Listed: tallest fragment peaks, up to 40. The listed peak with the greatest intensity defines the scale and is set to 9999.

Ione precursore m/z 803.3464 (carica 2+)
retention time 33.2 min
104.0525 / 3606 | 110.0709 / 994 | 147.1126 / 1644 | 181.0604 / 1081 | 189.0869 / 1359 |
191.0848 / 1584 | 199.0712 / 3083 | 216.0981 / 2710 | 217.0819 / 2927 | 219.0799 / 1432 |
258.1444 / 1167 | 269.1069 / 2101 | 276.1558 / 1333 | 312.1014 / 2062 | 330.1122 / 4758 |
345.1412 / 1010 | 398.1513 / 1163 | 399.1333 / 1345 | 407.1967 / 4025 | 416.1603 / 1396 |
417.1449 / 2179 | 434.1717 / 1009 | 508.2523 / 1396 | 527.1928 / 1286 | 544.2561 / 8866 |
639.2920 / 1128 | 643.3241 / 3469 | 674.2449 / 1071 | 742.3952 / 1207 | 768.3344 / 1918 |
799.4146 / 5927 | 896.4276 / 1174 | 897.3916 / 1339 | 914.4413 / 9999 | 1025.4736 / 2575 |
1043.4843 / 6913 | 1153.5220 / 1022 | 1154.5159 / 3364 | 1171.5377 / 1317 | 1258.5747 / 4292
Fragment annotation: y8+ at 914.4413, y4+ at 544.2561, y9+ at 1043.4843, y7+ at 799.4146, b3-H2O+ at 330.1122, y11+ at 1258.5747, y3+ at 407.1967, imm(M) at 104.0525, y5+ at 643.3241, y10-NH3+ at 1154.5159, b2-H2O+ at 199.0712, b2+ at 217.0819, internal-SQ at 216.0981, y9-H2O+ at 1025.4736, b4-H2O+ at 417.1449, internal-HM at 269.1069, y1+ at 147.1126, internal-SM-CO at 191.0848, internal-SM at 219.0799, a2+ at 189.0869, y2+ at 276.1558, y10+ at 1171.5377, y6+ at 742.3952, y8-H2O+ at 896.4276, y2-H2O+ at 258.1444, internal-HME at 398.1513, b6-H2O+ at 674.2449, y10-H2O+ at 1153.5220, internal-SQE at 345.1412, internal-SMSQ at 434.1717, imm(H) at 110.0709
Top hit: ESMSQEN[Deamidated]GVVHMEK 0.99
Modifications: deamidation on N7
Monoisotopic mass: 1604.6811 Da
Precursor mass error: -1.7 ppm
Matched intensity: 87%

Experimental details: The sample comes from Arabidopsis thaliana. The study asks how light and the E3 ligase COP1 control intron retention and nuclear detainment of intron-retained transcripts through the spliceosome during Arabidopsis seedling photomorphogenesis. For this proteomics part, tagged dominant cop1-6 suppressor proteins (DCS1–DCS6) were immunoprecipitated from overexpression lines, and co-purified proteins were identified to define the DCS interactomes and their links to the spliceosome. The sample: genotype: DCS3 overexpression (HA tag); treatment: immunoprecipitation bait DCS3 (HA tag). Cleavage enzyme: trypsin. Data were collected with HCD fragmentation on Orbitrap Fusion.